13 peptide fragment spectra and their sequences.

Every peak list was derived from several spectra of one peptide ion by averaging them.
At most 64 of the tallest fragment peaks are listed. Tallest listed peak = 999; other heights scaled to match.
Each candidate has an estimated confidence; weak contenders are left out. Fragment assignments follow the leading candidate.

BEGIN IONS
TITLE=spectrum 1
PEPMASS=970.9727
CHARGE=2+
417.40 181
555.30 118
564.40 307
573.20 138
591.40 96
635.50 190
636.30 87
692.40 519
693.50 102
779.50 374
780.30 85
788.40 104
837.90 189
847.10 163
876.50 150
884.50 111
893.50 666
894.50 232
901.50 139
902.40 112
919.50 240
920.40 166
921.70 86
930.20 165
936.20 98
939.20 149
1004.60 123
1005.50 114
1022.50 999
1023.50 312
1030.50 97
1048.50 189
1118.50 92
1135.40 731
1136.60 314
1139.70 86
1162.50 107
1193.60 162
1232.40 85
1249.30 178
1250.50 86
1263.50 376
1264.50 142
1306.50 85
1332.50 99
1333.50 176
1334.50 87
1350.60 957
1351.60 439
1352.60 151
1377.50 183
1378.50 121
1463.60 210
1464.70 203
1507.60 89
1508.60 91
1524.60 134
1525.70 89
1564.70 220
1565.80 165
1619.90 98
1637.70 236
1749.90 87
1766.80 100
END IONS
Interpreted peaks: 417.40 (y3), 564.40 (y4), 573.20 (b5-18), 591.40 (b5), 635.50 (y5), 692.40 (y6), 693.50 (y6 iso1), 779.50 (y7), 788.40 (b7-18), 847.10 (y15^2), 876.50 (y8-17), 893.50 (y8), 894.50 (y8 iso1), 901.50 (b8-18), 919.50 (b8), 920.40 (b8 iso1), 1022.50 (y9), 1023.50 (y9 iso1), 1030.50 (b9-18), 1048.50 (b9), 1118.50 (y10-17), 1135.40 (y10), 1136.60 (y10 iso1), 1162.50 (b10), 1232.40 (b11-17), 1263.50 (y11), 1264.50 (y11 iso1), 1306.50 (b12), 1350.60 (y12), 1351.60 (y12 iso1), 1377.50 (b13), 1378.50 (b13 iso1), 1463.60 (y13), 1464.70 (y13 iso1), 1507.60 (b14-17), 1508.60 (b14-17 iso1), 1524.60 (b14), 1525.70 (b14 iso1), 1564.70 (y14), 1565.80 (y14 iso1), 1619.90 (b15-18), 1637.70 (b15), 1749.90 (b16-17), 1766.80 (b16)
Best match: M[Oxidation]TQTLSQLENSGAFIER 0.99
Source protein: Glycine dehydrogenase (decarboxylating) (gcvP, P33195)
Residues: 1-17
Stretches of unproven order: M1-T2

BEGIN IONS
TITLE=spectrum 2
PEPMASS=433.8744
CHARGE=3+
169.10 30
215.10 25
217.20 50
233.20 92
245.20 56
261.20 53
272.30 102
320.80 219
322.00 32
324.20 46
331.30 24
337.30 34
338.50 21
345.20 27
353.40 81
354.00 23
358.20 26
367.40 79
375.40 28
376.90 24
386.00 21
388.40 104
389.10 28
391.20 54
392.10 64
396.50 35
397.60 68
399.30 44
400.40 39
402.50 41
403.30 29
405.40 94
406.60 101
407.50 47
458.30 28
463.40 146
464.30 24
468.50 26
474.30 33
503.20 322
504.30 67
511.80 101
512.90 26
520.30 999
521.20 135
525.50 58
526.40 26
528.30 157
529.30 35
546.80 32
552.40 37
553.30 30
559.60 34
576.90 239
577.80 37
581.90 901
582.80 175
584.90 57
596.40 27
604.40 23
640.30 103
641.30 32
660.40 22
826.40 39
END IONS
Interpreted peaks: 233.20 (a2), 261.20 (b2), 272.30 (y2), 320.80 (y5^2), 463.40 (y7^2), 474.30 (b4), 503.20 (y4), 504.30 (y4 iso1), 520.30 (y8^2), 576.90 (y9^2), 640.30 (y5), 641.30 (y5 iso1), 660.40 (b5), 826.40 (y6)
Best match: M[Oxidation]LNVWHAC[Carbamidomethyl]PR 0.99
Source protein: UPF0304 protein YfbU (yfbU, P0A8W8)
Residues: 140-149
Stretches of unproven order: A7-C8, P9-R10

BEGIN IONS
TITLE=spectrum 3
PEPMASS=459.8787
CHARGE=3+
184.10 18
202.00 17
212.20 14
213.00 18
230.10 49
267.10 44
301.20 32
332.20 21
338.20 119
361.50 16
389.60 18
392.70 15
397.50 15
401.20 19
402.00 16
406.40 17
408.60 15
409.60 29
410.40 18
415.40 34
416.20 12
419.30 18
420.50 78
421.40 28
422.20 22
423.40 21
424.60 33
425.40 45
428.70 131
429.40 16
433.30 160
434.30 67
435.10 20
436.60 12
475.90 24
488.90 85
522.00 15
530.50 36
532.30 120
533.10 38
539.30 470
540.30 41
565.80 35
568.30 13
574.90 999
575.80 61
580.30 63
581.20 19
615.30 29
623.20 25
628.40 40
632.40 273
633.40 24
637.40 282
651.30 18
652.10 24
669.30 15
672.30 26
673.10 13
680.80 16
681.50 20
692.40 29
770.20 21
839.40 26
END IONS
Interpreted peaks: 230.10 (b2), 301.20 (b3), 332.20 (y3), 420.50 (y7^2), 433.30 (y4), 488.90 (y8^2), 532.30 (y5), 539.30 (b5 or y9^2), 574.90 (y10^2), 632.40 (y11^2), 692.40 (y6), 839.40 (y7)
Best match: NDATHFC[Carbamidomethyl]VTQGK 0.99
Source protein: Uncharacterized protein YegR (yegR, P76406)
Residues: 68-79
Stretches of unproven order: Q10-K12

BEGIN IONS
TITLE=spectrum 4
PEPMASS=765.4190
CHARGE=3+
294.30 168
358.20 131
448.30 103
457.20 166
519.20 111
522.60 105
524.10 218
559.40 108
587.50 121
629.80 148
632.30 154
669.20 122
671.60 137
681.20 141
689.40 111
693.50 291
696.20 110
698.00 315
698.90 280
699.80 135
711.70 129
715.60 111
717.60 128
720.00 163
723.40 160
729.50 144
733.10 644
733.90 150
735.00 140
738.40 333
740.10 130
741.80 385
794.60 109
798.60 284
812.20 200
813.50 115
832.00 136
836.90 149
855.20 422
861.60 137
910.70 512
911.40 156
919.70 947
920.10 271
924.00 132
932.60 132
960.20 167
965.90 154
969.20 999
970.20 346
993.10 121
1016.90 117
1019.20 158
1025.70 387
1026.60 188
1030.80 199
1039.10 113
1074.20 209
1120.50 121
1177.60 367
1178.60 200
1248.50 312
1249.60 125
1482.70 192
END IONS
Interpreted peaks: 448.30 (y4), 457.20 (b4), 519.20 (y5), 559.40 (b10^2), 587.50 (b11^2), 632.30 (y6), 681.20 (b6-18), 693.50 (y14^2), 717.60 (b14^2), 733.10 (y7), 733.90 (y7 iso1), 741.80 (y15^2), 798.60 (y16^2), 812.20 (b7), 832.00 (b16^2), 855.20 (y17^2), 919.70 (y18^2), 924.00 (b18^2), 932.60 (y9), 969.20 (y19^2), 1019.20 (y10), 1025.70 (y20^2), 1074.20 (y21^2 or b21^2), 1120.50 (y11), 1177.60 (y12), 1178.60 (y12 iso1), 1248.50 (y13), 1249.60 (y13 iso1), 1482.70 (y15)
Best match: M[Oxidation]PLVEIIPHAGTSAQTIATTVK 0.99
Source protein: Fatty acid oxidation complex subunit alpha (fadJ, P77399)
Residues: 454-475
Stretches of unproven order: M1-P2, T19-K22

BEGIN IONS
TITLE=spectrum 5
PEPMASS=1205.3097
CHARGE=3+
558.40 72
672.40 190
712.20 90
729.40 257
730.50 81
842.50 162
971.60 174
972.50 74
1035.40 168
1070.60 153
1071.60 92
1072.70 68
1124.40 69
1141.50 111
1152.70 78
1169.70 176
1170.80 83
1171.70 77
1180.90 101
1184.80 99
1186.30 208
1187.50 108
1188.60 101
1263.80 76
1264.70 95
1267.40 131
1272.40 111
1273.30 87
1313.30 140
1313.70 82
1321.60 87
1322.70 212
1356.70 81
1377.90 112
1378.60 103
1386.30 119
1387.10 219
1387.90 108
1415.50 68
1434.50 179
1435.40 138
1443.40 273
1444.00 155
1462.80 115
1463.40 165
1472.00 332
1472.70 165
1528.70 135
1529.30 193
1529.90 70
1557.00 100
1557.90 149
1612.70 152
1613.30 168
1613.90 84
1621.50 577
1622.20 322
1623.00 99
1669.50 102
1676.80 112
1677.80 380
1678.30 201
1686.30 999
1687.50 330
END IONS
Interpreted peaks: 558.40 (y5), 672.40 (y6), 729.40 (y7), 730.50 (y7 iso1), 842.50 (y8), 971.60 (y9), 972.50 (y9 iso1), 1070.60 (y10), 1071.60 (y10 iso1), 1141.50 (y11), 1180.90 (b23^2), 1263.80 (b25-18^2), 1313.30 (b26-18^2), 1377.90 (b27-18^2), 1387.10 (b27^2), 1434.50 (b28-18^2), 1443.40 (b28^2), 1462.80 (b29-18^2), 1472.00 (b29^2), 1621.50 (b32^2), 1686.30 (b33^2)
Best match: IAAGTQTMTVYKPITLLANTAAEIAVELGNGQEPK 0.90
Source protein: D-xylose-binding periplasmic protein (xylF, P37387)
Residues: 254-288
Stretches of unproven order: I1-E23, G31-Q32, P34-K35

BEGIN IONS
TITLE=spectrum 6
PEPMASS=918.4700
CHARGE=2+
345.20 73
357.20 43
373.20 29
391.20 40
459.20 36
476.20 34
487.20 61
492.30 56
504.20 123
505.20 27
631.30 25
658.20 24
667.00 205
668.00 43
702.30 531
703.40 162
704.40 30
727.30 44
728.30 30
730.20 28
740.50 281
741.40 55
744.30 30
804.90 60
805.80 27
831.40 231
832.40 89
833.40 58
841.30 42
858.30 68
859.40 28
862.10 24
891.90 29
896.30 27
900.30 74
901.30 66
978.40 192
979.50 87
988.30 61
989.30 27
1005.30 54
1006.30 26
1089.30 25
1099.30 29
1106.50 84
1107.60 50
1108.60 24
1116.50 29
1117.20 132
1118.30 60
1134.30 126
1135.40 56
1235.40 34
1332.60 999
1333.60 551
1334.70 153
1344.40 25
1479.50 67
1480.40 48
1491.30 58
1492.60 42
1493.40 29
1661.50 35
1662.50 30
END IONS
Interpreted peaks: 345.20 (y3), 357.20 (b3), 476.20 (a4), 487.20 (b4-17), 492.30 (y4), 504.20 (b4), 505.20 (b4 iso1), 667.00 (y11^2), 702.30 (y6), 703.40 (y6 iso1), 730.20 (b6), 740.50 (y12^2), 804.90 (y13^2), 831.40 (y7), 832.40 (y7 iso1), 841.30 (b7-17), 858.30 (b7), 859.40 (b7 iso1), 978.40 (y8), 979.50 (y8 iso1), 988.30 (b8-17), 989.30 (b8-17 iso1), 1005.30 (b8), 1006.30 (b8 iso1), 1106.50 (y9), 1107.60 (y9 iso1), 1116.50 (b9-18), 1134.30 (b9), 1135.40 (b9 iso1), 1332.60 (y11), 1333.60 (y11 iso1)
Best match: LNEFPEQFEPLFGLR 0.99
Source protein: Uncharacterized protein YecA (yecA, P0AD05)
Residues: 90-104
Stretches of unproven order: L1-N2, P5-E6, P10-L11, G13-R15

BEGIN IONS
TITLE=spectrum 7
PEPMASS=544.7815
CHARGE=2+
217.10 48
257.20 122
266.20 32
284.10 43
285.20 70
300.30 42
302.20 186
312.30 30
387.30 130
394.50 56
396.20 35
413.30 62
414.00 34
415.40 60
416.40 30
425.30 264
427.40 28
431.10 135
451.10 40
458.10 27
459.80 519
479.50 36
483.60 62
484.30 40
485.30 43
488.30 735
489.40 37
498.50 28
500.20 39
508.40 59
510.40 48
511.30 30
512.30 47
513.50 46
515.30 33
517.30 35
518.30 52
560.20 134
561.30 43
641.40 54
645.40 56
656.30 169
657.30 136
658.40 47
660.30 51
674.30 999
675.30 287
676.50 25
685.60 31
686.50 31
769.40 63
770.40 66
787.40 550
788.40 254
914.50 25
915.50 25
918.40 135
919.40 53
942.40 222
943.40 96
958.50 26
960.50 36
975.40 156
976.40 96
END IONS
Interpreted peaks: 266.20 (y2-18), 302.20 (b3), 431.10 (y3), 459.80 (y7^2), 488.30 (y8^2), 512.30 (b5-17), 560.20 (y4), 561.30 (y4 iso1), 656.30 (y5-18), 674.30 (y5), 675.30 (y5 iso1), 769.40 (y6-18), 770.40 (y6-17), 787.40 (y6), 788.40 (y6 iso1), 918.40 (y7), 919.40 (y7 iso1), 942.40 (b8), 943.40 (b8 iso1), 975.40 (y8), 976.40 (y8 iso1)
Best match: LGMINEFHK 0.99
Source protein: [Ribosomal protein uS5]-alanine N-acetyltransferase (rimJ, P0A948)
Residues: 63-71
Stretches of unproven order: F7-H8

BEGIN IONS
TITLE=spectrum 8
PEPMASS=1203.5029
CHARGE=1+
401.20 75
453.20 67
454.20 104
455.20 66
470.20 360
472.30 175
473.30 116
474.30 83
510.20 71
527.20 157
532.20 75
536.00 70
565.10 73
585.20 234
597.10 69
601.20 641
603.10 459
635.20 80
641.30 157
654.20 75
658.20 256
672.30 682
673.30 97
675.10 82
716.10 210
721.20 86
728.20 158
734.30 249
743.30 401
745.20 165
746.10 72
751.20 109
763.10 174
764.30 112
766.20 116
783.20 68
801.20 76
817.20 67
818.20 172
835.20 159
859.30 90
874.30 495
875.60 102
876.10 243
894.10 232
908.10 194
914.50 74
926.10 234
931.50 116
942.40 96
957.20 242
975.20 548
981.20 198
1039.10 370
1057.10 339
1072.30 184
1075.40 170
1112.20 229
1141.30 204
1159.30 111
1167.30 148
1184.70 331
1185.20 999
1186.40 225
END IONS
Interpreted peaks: 470.20 (y3), 532.20 (b5), 585.20 (b6-18), 601.20 (y4), 603.10 (b6), 672.30 (y5), 673.30 (y5 iso1), 716.10 (b7-18), 734.30 (b7), 743.30 (y6), 874.30 (y7), 894.10 (b8), 975.20 (y8), 1039.10 (b9-18), 1057.10 (b9), 1072.30 (y9)
Best match: MPTMAAMC[Carbamidomethyl]YK 0.99
Source protein: Citrate synthase (gltA, P0ABH7)
Residues: 169-178
Stretches of unproven order: none

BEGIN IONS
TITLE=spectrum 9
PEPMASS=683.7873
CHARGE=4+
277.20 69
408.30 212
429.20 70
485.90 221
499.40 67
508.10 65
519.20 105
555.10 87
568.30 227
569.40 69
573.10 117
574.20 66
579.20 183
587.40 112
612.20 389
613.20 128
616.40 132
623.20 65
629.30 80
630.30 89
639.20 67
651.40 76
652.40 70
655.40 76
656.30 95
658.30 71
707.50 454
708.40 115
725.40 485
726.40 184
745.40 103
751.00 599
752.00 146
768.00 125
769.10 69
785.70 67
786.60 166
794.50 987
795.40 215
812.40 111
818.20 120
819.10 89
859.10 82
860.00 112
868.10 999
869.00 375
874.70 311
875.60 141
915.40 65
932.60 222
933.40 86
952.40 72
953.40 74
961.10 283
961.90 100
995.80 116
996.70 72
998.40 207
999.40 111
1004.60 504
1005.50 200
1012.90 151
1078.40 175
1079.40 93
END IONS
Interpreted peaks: 579.20 (y15^3), 612.20 (b5), 613.20 (b5 iso1), 651.40 (b12-18^2), 707.50 (y12^2), 725.40 (b6), 726.40 (b6 iso1), 751.00 (y13^2), 794.50 (y14^2), 812.40 (b7), 868.10 (y15^2), 932.60 (y16^2), 961.10 (y17^2), 998.40 (b9), 999.40 (b9 iso1), 1004.60 (y18^2), 1012.90 (b18-18^2)
Best match: HMDDIISGEFSSGM[Oxidation]M[Oxidation]ADWANDDKK 0.90
Source protein: Ketol-acid reductoisomerase (NADP(+)) (ilvC, P05793)
Residues: 303-326
Stretches of unproven order: H1-I5, G13-K24

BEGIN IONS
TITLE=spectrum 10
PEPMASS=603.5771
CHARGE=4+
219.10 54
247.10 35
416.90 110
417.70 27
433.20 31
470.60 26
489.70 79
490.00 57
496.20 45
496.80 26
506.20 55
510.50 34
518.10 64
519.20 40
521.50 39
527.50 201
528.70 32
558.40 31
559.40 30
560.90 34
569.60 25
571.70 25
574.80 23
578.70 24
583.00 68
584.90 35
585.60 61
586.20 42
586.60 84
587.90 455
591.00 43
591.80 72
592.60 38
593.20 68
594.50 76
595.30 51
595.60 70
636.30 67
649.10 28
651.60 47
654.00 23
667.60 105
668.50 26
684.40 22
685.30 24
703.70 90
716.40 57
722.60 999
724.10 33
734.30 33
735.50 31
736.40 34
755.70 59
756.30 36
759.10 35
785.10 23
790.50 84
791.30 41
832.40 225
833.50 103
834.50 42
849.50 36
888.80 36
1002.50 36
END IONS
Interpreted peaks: 219.10 (a2), 247.10 (b2), 416.90 (y7^2), 527.50 (b17^3), 636.30 (y5), 703.70 (y21^3), 722.60 (y22^3), 790.50 (b17^2), 832.40 (y7), 833.50 (y7 iso1), 1002.50 (y9)
Best match: M[Oxidation]VGGVTPGKGGTTHLGLPVFNTVR 0.99
Source protein: Succinate--CoA ligase [ADP-forming] subunit alpha (sucD, P0AGE9)
Residues: 35-58
Stretches of unproven order: M1-V2, G4-L15, G16-L17, P18-V19, F20-R24

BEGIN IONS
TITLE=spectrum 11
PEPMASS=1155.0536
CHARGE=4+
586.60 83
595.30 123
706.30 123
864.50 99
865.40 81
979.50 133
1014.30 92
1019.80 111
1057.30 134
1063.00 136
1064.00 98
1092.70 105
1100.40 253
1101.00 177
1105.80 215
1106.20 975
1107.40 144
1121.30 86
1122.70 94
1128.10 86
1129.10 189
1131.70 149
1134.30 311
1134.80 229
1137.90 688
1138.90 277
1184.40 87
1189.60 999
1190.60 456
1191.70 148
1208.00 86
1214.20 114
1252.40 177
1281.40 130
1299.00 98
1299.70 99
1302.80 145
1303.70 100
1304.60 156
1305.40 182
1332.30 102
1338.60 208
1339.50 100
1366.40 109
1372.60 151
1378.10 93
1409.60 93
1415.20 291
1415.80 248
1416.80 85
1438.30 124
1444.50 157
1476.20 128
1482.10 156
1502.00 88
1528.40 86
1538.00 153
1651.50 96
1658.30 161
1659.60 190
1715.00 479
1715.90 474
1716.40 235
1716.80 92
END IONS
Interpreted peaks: 595.30 (y11^2), 706.30 (y6), 864.50 (y8), 979.50 (y9), 1063.00 (b29^3), 1092.70 (y10), 1106.20 (b30^3), 1184.40 (b22^2), 1189.60 (y11), 1190.60 (y11 iso1), 1302.80 (y12), 1303.70 (y12 iso1), 1338.60 (b37^3), 1415.20 (b39^3), 1438.30 (y26^2), 1528.40 (b28-18^2), 1658.30 (b30^2), 1715.00 (b31^2)
Best match: IAKEPISM[Oxidation]ETPIGDDEDSHLGDFIEDTTLELPLDSATTESLR 0.90
Source protein: RNA polymerase sigma factor RpoD (rpoD, P00579)
Residues: 500-541
Stretches of unproven order: I1-E16, D17-D22, F23-L29, S35-A36, T38-E39, S40-R42

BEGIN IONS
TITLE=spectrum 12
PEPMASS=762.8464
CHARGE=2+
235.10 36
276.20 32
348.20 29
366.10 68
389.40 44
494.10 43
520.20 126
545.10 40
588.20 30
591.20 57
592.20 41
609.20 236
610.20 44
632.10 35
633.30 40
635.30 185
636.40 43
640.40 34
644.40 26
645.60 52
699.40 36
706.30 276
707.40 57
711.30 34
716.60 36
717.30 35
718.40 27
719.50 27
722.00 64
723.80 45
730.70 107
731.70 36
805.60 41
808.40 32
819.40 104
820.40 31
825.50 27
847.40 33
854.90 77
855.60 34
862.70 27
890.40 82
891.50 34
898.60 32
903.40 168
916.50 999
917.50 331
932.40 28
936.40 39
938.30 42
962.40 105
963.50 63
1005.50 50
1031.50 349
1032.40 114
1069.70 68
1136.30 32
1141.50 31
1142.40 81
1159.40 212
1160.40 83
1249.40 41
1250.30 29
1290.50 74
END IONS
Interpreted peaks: 235.10 (b2), 276.20 (y2), 348.20 (b3-18), 366.10 (b3), 494.10 (b4), 520.20 (y4), 591.20 (b5-18), 609.20 (b5), 610.20 (b5 iso1), 635.30 (y5), 636.40 (y5 iso1), 706.30 (y6), 707.40 (y6 iso1), 819.40 (y7), 820.40 (y7 iso1), 890.40 (b8), 891.50 (b8 iso1), 916.50 (y8), 917.50 (y8 iso1), 1005.50 (b9), 1031.50 (y9), 1032.40 (y9 iso1), 1136.30 (b10), 1141.50 (y10-18), 1159.40 (y10), 1160.40 (y10 iso1), 1249.40 (b11), 1250.30 (b11 iso1)
Best match: M[Oxidation]SMQDPIADMLTR 0.98
Source protein: Small ribosomal subunit protein uS8 (rpsH, P0A7W7)
Residues: 1-13
Stretches of unproven order: M1-S2, T12-R13

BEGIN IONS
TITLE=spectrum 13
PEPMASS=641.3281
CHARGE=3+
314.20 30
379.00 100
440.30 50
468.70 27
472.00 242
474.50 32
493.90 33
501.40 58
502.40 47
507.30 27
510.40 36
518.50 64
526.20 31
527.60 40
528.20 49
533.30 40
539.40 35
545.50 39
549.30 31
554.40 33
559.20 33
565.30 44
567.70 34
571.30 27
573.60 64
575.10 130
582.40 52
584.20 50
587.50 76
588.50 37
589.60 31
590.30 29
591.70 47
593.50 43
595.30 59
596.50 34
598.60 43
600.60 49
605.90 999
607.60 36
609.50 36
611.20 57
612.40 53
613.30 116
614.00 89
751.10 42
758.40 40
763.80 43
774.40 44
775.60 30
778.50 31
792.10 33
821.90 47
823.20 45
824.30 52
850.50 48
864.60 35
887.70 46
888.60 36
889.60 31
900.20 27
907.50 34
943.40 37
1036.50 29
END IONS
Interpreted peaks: 472.00 (y8^2), 528.20 (b5), 575.10 (b12^2), 605.90 (y11^2), 613.30 (y5), 943.40 (y8), 1036.50 (b11)
Best match: LSMPVALAPVGLC[Carbamidomethyl]GM[Oxidation]YAR 0.85
Source protein: L-lactate dehydrogenase (lldD, P33232)
Residues: 69-86
Stretches of unproven order: L1-V5, A6-L7, A8-V10, G14-R18

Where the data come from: Sample organism: Escherichia coli. Precursors were fragmented using CID. The fragment scans are low resolution (about ±0.5 m/z).